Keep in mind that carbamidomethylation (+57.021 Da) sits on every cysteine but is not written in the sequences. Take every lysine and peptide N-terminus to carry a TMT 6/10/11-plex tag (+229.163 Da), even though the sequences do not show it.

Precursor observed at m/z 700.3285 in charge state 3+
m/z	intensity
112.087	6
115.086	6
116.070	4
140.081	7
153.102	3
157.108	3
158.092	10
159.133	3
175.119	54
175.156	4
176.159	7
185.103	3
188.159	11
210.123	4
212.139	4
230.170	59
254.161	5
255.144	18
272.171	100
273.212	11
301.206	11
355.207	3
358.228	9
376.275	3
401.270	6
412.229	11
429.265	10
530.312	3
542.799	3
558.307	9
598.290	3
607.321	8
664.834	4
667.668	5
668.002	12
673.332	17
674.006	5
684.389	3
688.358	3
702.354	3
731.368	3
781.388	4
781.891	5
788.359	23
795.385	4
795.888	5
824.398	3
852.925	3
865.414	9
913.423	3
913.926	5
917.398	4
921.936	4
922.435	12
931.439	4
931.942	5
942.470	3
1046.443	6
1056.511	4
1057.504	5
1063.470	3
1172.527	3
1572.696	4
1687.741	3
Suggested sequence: AGAEDDEEKGEGT[Phospho]PR (almost certain)
Mods: phosphorylation on T13 | Chemical formula: C77[13C]8H138N21[15N]2O36P | Error: +0.7 ppm | Backbone bonds with an ion: 12 of 14 | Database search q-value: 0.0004 | Taxon: Homo sapiens | Neutral mass: 2097.964 Da
Identified fragments: 272.17 (y2), 230.17 (intact tag), 175.12 (y1), 788.36 (b6), 255.14 (y2-NH3), 673.33 (b5), 668.00 (prec-H3PO4+++ isotope), 273.21 (a1), 301.21 (b1), 412.23 (y4-H3PO4), 429.27 (b3), 158.09 (y1-NH3), 358.23 (b2), 558.31 (b4), 865.41 (b13-H3PO4++), 607.32 (y9-H3PO4++), 112.09 (immonium R-NH3), 401.27 (a3), 1046.44 (b8), 667.67 (prec-H3PO4+++), 254.16 (y2-H2O), 795.89 (b11++ isotope), 917.40 (b7), 795.39 (b11++), 664.83 (y10-H3PO4++), 702.35 (b9++), 530.31 (a4), 355.21 (y3-H3PO4), 598.29 (y6-H3PO4), 157.11 (y1-H2O), 542.80 (y8-H3PO4++)

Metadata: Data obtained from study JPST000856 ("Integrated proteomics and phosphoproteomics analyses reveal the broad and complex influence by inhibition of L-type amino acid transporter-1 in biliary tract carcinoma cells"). The specimen is from Homo sapiens. The sample: strain: KKU-100; material: biliary tract cancer cells; extract: IMAC phosphopeptide enrichment. Protein digestion was performed with trypsin. Acquisition instrument: Q Exactive.